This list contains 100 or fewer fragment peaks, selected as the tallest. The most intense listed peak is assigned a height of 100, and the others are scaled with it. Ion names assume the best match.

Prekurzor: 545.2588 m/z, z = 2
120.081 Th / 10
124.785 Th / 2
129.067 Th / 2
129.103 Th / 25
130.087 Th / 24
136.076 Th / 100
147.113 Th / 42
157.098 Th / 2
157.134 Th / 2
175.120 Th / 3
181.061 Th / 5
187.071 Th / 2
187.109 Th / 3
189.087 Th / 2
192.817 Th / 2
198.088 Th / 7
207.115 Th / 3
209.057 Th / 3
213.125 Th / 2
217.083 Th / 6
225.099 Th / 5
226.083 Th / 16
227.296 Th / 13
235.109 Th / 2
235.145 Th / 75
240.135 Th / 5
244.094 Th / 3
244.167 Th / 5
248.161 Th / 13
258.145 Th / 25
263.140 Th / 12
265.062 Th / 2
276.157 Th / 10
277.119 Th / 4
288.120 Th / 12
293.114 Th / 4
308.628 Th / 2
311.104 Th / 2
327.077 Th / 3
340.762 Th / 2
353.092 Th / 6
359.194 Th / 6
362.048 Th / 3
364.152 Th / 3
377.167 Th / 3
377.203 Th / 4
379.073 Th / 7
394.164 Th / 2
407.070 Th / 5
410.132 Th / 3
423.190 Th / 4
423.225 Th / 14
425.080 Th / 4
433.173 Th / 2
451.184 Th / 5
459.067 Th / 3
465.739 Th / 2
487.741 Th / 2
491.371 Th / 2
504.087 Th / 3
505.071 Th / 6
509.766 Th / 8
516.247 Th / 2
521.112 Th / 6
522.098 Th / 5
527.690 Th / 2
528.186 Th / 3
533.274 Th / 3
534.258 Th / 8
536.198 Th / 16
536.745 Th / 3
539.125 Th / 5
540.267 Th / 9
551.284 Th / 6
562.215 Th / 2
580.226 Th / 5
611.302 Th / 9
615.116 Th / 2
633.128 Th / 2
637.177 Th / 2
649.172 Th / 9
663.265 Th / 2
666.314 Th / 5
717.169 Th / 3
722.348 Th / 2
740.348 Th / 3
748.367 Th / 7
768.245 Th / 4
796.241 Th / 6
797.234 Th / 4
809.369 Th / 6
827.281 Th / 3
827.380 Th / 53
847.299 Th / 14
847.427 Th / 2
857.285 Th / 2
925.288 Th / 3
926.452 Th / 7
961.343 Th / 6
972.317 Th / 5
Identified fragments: y1 (147.113), y2 (248.161), y3 (377.203), y4 (540.267), y5 (611.302), y6 (740.348), y7 (827.380), y8 (926.452), b2 (263.140), y1-18 (129.103), y1-17 (130.087), y3-18 (359.194), y7-18 (809.369), a2 (235.145), precursor-17^2 (536.745), VS internal (187.109), SE-28 internal (189.087), AY-28 internal (207.115), SE internal (217.083), AY internal (235.109), SEA internal (288.120), YE internal (293.114), EAY internal (364.152), YET internal (394.164), SEAY internal (451.184), Imm-Y (136.076)
Peptide candidates:
- YVSEAYETK, 99%
Modified residues: none
Share of listed intensity explained: 55%
Cleavages seen: 8 of 8
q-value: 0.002
Neutral mass: 1088.503 Da
Order not fixed by the main ion series: none

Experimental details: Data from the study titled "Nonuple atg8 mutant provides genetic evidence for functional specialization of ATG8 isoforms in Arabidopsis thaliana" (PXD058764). This one is from Arabidopsis thaliana. Sample conditions: strain: Col-0; material: seedlings, 7-day-old; extract: streptavidin pull-down of biotinylated proteins, on-bead trypsin digest. Protease: trypsin. Mass spectrometer Orbitrap Exploris 480, fragmentation HCD.